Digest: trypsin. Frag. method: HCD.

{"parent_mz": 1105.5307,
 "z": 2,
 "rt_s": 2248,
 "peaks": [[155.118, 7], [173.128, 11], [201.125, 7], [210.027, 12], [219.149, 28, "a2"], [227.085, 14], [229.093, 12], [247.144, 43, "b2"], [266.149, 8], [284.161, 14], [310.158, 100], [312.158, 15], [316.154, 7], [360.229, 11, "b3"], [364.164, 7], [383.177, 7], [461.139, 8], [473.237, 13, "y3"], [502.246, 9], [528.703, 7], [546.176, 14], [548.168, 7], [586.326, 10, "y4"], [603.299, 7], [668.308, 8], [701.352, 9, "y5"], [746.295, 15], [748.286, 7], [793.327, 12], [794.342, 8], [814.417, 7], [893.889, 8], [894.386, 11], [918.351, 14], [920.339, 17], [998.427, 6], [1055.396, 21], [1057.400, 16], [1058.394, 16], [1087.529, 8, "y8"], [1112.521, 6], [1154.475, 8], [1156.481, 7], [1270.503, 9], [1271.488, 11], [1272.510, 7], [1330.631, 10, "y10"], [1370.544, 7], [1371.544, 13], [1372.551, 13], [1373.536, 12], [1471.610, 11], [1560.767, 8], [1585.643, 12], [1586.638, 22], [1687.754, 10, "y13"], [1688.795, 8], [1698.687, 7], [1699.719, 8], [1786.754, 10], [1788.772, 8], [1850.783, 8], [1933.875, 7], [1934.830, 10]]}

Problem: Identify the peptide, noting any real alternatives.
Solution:
- VFIYNNENEC[Carbamidomethyl]ILDIYYK - 99%

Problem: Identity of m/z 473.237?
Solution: m/z 473.237: y3, the last 3 residues (YYK), charge 1+.